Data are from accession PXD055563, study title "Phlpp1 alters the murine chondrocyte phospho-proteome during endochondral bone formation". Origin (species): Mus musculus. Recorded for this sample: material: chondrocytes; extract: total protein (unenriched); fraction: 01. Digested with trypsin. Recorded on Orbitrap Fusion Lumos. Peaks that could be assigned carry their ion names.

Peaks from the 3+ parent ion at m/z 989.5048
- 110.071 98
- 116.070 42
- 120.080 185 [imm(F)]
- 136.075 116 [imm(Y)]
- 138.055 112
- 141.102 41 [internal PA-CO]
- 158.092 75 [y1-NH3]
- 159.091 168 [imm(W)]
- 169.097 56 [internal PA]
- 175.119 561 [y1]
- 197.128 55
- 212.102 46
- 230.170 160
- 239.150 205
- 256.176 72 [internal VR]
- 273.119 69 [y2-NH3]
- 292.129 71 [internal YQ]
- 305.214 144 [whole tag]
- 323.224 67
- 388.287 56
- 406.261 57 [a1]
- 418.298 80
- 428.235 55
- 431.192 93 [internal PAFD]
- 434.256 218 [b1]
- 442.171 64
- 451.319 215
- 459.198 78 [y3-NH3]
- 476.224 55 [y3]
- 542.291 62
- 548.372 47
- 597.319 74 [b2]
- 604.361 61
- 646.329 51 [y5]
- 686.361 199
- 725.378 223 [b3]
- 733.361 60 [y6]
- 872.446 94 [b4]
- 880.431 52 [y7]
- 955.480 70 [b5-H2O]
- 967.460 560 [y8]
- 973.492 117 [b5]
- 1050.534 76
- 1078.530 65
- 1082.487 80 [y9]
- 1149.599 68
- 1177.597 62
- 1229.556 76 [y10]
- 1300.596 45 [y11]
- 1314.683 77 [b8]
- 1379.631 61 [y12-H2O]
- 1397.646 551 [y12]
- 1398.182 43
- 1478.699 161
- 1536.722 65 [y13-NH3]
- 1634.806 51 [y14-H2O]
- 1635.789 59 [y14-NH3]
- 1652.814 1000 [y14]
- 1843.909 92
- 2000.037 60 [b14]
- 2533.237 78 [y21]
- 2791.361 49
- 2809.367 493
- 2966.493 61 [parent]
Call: (tmtpro)-EYQFTILDVRPAFDSFSAVWDR
Certainty: very strong, 99%
Chemical formula: C132[13C]7H201N31[15N]2O39
Cleavages seen: 16 of 21
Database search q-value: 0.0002
Source protein: Holocytochrome c-type synthase (Hccs, P53702)
Position in protein: 241-262
Organism: Mus musculus
Measured neutral mass: 2965.493 Da
Residues the ladder does not order: I6-D8, V9-R10, A18-V19, W20-D21